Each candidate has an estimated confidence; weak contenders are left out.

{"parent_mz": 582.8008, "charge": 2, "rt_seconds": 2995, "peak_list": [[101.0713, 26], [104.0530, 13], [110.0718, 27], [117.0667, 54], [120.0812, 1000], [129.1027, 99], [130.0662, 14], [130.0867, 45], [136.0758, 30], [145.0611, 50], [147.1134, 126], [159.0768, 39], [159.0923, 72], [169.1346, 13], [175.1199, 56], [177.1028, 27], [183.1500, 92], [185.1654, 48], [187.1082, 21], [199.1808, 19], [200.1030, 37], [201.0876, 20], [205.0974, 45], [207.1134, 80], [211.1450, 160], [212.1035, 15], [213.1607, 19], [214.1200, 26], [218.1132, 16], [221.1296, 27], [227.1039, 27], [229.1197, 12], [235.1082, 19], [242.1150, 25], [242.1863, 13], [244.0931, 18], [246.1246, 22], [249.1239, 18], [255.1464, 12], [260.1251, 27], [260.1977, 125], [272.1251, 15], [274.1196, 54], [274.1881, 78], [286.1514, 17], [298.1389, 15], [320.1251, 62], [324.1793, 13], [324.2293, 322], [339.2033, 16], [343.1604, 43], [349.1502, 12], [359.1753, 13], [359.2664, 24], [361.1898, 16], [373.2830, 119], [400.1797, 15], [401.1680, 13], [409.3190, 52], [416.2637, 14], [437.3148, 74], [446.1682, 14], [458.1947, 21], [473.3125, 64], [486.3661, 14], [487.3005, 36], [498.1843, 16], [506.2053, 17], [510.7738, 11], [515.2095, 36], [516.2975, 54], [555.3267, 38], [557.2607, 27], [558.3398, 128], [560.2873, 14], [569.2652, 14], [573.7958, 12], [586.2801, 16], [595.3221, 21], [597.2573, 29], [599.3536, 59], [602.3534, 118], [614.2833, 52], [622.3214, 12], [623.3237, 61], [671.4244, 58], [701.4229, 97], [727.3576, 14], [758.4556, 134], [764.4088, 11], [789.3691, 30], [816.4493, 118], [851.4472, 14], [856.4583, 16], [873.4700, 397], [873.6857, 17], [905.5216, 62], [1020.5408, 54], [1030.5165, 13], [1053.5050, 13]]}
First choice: GSFGDVENVLK
Estimated confidence: 99%
Mods: none
Theoretical neutral mass: 1163.5823 Da
Mass error: +4.1 ppm
Matched intensity: 53%
Bonds covered: 9 of 10
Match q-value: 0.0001
From protein: Mitochondrial-processing peptidase subunit alpha (MAS2, P11914)
Species: Saccharomyces cerevisiae
Precursor neutral mass: 1163.587 Da
Order not shown by the fragments: G1-S2
Identified fragments:
  120.0812 Imm-F
  873.4700 y8
  147.1134 y1
  260.1977 y2
  602.3534 y5
  816.4493 y7
  129.1027 y1-H2O
  701.4229 y6
  207.1134 int SF-CO
  473.3125 y4
  320.1251 int FGD
  117.0667 a2
  274.1196 b3-H2O
  1020.5408 y9
  145.0611 b2
  185.1654 int VL-CO
  205.0974 int FG
  130.0867 y1-NH3
  343.1604 int VEN
  177.1028 int FG-CO
  214.1200 int NV
  359.2664 y3
  235.1082 int SF
  213.1607 int VL
  244.0931 int EN
  272.1251 int GDV
  446.1682 b5-H2O
  242.1863 y2-H2O
  401.1680 int GDVE
  349.1502 b4
  229.1197 int VE
  573.7958 parent-H2O 2+
  510.7738 y9 2+

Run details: In terms of species, the sample is from Saccharomyces cerevisiae. Protein cleavage by trypsin. Tandem mass spectra were obtained by HCD.